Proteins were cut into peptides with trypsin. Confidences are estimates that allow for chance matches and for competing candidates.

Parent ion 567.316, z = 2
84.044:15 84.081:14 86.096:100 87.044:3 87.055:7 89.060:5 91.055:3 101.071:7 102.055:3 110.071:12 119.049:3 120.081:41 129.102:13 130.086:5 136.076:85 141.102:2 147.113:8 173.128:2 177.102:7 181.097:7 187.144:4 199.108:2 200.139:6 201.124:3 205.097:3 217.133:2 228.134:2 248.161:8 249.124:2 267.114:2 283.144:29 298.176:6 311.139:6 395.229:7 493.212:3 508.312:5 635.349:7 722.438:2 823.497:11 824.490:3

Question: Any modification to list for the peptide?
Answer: None.

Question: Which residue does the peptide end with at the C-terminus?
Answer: K (lysine).

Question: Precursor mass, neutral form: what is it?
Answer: Neutral mass: 1132.617 Da; formula: (m/z − 1.00728) × 2.

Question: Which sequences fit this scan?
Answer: YFTTLLFTK (confident, 99%)

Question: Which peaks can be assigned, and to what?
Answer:
* 84.08 = imm(K-NH3)
* 86.10 = imm(L/I)
* 120.08 = imm(F)
* 129.10 = y1-H2O
* 130.09 = y1-NH3
* 136.08 = imm(Y)
* 147.11 = y1
* 248.16 = y2
* 249.12 = int. FT
* 283.14 = a2
* 311.14 = b2
* 395.23 = y3
* 508.31 = y4
* 722.44 = y6
* 823.50 = y7
* 824.49 = y7 iso1

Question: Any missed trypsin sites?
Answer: There are none.